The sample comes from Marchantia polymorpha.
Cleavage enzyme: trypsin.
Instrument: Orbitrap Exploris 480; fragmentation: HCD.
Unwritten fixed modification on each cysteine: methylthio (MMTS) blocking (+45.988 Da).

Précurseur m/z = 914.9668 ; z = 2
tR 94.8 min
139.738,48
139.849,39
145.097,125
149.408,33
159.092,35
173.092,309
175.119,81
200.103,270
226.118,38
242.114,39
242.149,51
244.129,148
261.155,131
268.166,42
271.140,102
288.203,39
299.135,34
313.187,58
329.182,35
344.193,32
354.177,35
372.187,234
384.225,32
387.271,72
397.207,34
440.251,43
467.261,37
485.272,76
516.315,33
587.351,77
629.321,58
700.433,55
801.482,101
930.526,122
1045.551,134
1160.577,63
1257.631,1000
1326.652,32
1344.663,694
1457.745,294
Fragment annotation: 175.119 -> y1+; 288.203 -> y2+; 387.271 -> y3+; 516.315 -> y4+; 587.351 -> y5+; 700.433 -> y6+; 801.482 -> y7+; 930.526 -> y8+; 1045.551 -> y9+; 1160.577 -> y10+; 1257.631 -> y11+; 629.321 -> y11++; 1344.663 -> y12+; 1457.745 -> y13+; 173.092 -> b2+; 244.129 -> b3+; 372.187 -> b4+; 485.272 -> b5+; 1326.652 -> y12-H2O+; 226.118 -> b3-H2O+; 354.177 -> b4-H2O+; 467.261 -> b5-H2O+; 145.097 -> a2+; 344.193 -> a4+; 200.103 -> internal-AQ; 242.149 -> internal-QL; 271.140 -> internal-AAQ; 313.187 -> internal-AQL; 329.182 -> internal-QLS; 384.225 -> internal-AAQL
Possible identities:
#1 TAAQLSPDDETIAEVLR - 0.99
Theoretical neutral mass: 1827.9214 Da
Precursor mass error: -1.3 ppm
Share of listed intensity explained: 90%
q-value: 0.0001
From protein: Uncharacterized protein (AXG93_815s1280, A0A176W2N5)
Species: Marchantia polymorpha
Residues whose order the peaks leave open: T1-A2